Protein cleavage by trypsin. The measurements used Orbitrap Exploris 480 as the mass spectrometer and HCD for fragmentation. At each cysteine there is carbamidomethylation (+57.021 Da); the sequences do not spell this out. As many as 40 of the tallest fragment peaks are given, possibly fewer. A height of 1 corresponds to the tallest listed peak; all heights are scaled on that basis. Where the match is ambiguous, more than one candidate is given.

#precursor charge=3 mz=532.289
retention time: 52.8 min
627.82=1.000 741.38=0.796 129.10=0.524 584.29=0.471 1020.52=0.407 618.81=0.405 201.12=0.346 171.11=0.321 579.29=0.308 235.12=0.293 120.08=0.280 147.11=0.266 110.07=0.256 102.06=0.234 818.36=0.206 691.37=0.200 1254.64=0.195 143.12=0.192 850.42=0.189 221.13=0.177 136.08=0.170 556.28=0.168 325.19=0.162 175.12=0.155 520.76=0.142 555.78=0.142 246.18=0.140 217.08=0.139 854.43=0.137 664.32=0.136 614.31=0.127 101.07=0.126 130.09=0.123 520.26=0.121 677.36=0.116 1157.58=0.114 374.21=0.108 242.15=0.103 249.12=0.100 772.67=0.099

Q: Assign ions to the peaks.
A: 147.11 [y_1], 246.18 [y_2], 850.42 [y_8], 1020.52 [y_10], 1157.58 [y_11], 579.29 [y_11++], 1254.64 [y_12], 627.82 [y_12++], 677.36 [y_13++], 741.38 [y_15++], 171.11 [b_2], 242.15 [b_3], 129.10 [y_1-H2O], 130.09 [y_1-NH3], 618.81 [y_12-H2O++], 143.12 [a_2], 201.12 [internal-LS], 217.08 [internal-TD], 235.12 [internal-PH], 110.07 [immonium H]

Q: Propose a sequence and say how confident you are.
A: IGAVPHGLSTDSDVVK [very high, 99%]